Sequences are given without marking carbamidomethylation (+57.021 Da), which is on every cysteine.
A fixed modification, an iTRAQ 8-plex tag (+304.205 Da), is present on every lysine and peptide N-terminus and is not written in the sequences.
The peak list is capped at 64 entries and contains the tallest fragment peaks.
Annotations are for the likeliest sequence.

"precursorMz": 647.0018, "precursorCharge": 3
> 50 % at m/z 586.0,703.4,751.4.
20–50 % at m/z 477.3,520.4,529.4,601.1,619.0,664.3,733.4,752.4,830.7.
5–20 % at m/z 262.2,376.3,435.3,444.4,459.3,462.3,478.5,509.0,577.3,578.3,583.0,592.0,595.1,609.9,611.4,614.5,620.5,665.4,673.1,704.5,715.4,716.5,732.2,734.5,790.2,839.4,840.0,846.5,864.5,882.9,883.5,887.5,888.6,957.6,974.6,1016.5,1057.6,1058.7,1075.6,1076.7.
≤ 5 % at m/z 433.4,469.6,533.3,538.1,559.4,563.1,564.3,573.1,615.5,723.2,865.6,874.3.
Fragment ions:
| m/z | ion |
|---|---|
| 262.2 | y2 |
| 376.3 | b1 |
| 444.4 | y4-H2O or b6²⁺ |
| 459.3 | b2-H2O |
| 462.3 | y4 |
| 477.3 | b2 |
| 478.5 | b2 iso1 |
| 529.4 | b8-H2O²⁺ |
| 559.4 | y5-H2O |
| 577.3 | y5 |
| 578.3 | y5 iso1 |
| 586.0 | b9-H2O²⁺ |
| 595.1 | b9²⁺ |
| 609.9 | y12-H2O²⁺ |
| 619.0 | y12²⁺ |
| 664.3 | y6 |
| 665.4 | y6 iso1 |
| 673.1 | b11-H2O²⁺ |
| 703.4 | b4 |
| 704.5 | b4 iso1 |
| 733.4 | y7-H2O |
| 734.5 | y7-H2O iso1 |
| 751.4 | y7 |
| 752.4 | y7 iso1 |
| 790.2 | b13²⁺ |
| 830.7 | b14-H2O²⁺ |
| 839.4 | b14²⁺ |
| 864.5 | y8 |
| 865.6 | y8 iso1 |
| 882.9 | b15²⁺ |
| 887.5 | b6 |
| 888.6 | b6 iso1 |
| 974.6 | b7 |
| 1057.6 | b8-H2O |
| 1058.7 | b8-H2O iso1 |
| 1075.6 | b8 |
| 1076.7 | b8 iso1 |
Best candidate: ATPEPSSTLSSDTVSR (secure, 99%)
PTMs: only the fixed ones | Formula: C73[13C]7H135N22[15N]O32 | Precursor mass error: -0.7 ppm | Bond coverage: 13 of 15 | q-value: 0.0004 | Neutral mass: 1937.984 Da | Order not shown by the fragments: P3-E4, P5-S6

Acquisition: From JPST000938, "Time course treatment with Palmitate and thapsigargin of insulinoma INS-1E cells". organism=Rattus rattus. Sample conditions: material: INS-1E insulinoma cells; strain: INS-1E. The proteins had been digested by trypsin. Peptides were fragmented with CID and the spectra were recorded on LTQ Orbitrap Velos. Fragment tolerance: 0.5 m/z.